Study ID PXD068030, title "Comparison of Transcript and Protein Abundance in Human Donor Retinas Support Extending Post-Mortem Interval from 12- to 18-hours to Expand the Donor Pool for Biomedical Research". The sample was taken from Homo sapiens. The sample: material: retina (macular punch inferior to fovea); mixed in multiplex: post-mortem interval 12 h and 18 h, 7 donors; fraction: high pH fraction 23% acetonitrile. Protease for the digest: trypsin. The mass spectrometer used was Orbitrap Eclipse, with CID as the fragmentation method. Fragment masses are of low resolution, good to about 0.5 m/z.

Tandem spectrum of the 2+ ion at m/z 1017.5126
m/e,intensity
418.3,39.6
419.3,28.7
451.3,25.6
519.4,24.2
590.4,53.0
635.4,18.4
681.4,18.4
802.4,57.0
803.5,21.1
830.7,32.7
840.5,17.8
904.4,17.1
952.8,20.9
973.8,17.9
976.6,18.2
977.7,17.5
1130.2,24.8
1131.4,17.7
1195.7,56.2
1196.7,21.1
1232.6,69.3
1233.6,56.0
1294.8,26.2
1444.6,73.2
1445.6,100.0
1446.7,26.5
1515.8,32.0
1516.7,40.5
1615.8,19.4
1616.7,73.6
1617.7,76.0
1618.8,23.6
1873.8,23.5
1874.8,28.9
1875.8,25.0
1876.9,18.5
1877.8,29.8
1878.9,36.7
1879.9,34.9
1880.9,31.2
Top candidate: (+304.21)-LTAPDYSAFETDIMR, 90%
Modifications: a TMTpro tag on the N-terminus
Chemical formula: C84[13C]7H141N19[15N]2O29S
Error: +0.3 ppm
Backbone bonds with an ion: 6 of 14
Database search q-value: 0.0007
Species: Homo sapiens
Measured neutral mass: 2033.011 Da
Cleavage: one end was not made by the enzyme
Matched peaks:
1617.7: y14 iso1
1616.7: y14
1444.6: y12
1232.6: y10
802.4: b5
1233.6: y10 iso1
590.4: b3
418.3: b1
1515.8: y13
419.3: y3
519.4: b2
803.5: b5 iso1
1615.8: b12
635.4: y5